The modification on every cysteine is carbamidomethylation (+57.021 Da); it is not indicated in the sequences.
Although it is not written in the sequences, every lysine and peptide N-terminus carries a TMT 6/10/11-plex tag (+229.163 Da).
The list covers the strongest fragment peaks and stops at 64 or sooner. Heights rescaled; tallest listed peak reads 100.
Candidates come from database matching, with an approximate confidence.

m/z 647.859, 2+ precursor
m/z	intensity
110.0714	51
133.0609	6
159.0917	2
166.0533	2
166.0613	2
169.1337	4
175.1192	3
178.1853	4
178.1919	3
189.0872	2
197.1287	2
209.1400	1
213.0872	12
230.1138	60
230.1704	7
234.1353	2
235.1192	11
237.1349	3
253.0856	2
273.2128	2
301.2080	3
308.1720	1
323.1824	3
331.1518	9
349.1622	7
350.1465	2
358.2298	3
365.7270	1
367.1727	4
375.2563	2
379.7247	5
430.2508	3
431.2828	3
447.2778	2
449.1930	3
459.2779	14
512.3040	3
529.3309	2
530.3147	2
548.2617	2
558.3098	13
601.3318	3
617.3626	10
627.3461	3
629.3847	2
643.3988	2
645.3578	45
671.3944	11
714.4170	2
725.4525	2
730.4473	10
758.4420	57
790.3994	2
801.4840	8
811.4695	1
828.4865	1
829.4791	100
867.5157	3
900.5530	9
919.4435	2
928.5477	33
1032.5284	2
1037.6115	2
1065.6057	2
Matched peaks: 133.0609: y1, 230.1138: y2, 367.1727: y3, 301.2080: b1, 358.2298: b2, 459.2779: b3, 645.3578: b4, 758.4420: b5, 829.4791: b6, 928.5477: b7, 1065.6057: b8, 213.0872: y2-NH3, 349.1622: y3-H2O, 350.1465: y3-NH3, 627.3461: b4-H2O, 811.4695: b6-H2O, 273.2128: a1, 431.2828: a3, 617.3626: a4, 730.4473: a5, 801.4840: a6, 900.5530: a7, 1037.6115: a8, 209.1400: internal VH-CO, 235.1192: internal HP, 237.1349: internal VH, 308.1720: internal AVH, 110.0714: imm. H, 159.0917: imm. W, 230.1704: tag ion
Call: AGTWLAVHPN (confidence 0.99)
Formula: C57[13C]4H92N15[15N]O15
Matched intensity: 82%
Protein: Sushi domain-containing protein 2 (SUSD2, Q9UGT4)
Residues: 141-150
Taxon: Homo sapiens
Measured neutral mass: 1293.703 Da
Order taken from the database: none

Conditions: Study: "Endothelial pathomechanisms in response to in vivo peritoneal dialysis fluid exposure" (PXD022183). Species: Homo sapiens. Digestion enzyme: trypsin. Instrument: Q Exactive; fragmentation: HCD.